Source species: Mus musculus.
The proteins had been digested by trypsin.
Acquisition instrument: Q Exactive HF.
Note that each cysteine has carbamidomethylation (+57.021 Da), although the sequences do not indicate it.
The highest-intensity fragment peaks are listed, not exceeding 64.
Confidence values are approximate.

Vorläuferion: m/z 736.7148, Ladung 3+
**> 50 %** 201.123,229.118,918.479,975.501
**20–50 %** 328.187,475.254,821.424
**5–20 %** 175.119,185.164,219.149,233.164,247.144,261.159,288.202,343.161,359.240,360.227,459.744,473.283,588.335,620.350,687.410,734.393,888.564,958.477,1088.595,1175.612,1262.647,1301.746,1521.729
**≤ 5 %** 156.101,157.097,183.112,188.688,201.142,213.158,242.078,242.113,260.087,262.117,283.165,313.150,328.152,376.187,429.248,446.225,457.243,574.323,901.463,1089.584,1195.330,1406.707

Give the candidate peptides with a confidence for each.
DIVFLVDGSSSLGPSNFNAIR
P(correct): 0.99

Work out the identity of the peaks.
[(175.12, "y1"), (185.16, "int IV-CO"), (201.12, "a2"), (213.16, "int IV"), (219.15, "int VF-CO"), (229.12, "b2"), (233.16, "int FL-CO"), (242.08, "int DGS-H2O"), (242.11, "int GPS"), (247.14, "int VF"), (260.09, "int DGS"), (261.16, "int FL"), (262.12, "int NF"), (288.20, "y2"), (328.19, "b3"), (359.24, "y3"), (360.23, "int IVF"), (457.24, "b4-H2O"), (459.74, "y8++"), (473.28, "y4"), (475.25, "b4"), (588.34, "b5"), (620.35, "y5"), (687.41, "b6"), (734.39, "y6"), (821.42, "y7"), (918.48, "y8"), (958.48, "y9-NH3"), (975.50, "y9"), (1175.61, "y11"), (1262.65, "y12"), (1406.71, "y14"), (1521.73, "y15")]

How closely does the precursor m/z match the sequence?
From the calculated m/z, 736.7147, an error of +0.1 ppm follows.